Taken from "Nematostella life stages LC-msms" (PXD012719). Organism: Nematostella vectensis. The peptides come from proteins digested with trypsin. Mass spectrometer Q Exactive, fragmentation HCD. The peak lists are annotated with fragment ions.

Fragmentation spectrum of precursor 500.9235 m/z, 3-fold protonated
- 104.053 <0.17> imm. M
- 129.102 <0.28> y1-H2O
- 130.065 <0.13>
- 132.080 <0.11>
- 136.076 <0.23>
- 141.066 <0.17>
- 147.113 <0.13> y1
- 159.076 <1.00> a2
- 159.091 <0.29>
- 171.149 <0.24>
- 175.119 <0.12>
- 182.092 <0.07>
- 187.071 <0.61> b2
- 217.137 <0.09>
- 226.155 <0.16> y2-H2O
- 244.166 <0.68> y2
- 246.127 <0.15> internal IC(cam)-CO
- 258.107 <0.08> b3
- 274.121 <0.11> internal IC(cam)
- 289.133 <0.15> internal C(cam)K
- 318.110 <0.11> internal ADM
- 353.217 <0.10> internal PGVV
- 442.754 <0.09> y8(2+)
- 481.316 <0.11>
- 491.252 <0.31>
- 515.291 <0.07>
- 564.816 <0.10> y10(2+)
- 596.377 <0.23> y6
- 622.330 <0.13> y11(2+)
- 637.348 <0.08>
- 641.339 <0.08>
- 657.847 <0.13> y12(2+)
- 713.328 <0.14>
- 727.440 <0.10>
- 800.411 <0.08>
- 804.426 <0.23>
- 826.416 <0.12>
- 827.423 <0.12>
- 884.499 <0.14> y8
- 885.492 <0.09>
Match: DAADMIC(cam)KPGVVPK, 99%
Mods: carbamidomethylation on C7
Mass error: +0.7 ppm
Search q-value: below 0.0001
From protein: Choline transporter-like protein (NEMVEDRAFT_v1g241158, A7RWE1)
Protein positions: 123-136
Protein's organism: Nematostella vectensis
Stretches of unproven order: D1-A2, M5-I6, C7-K8, P9-V12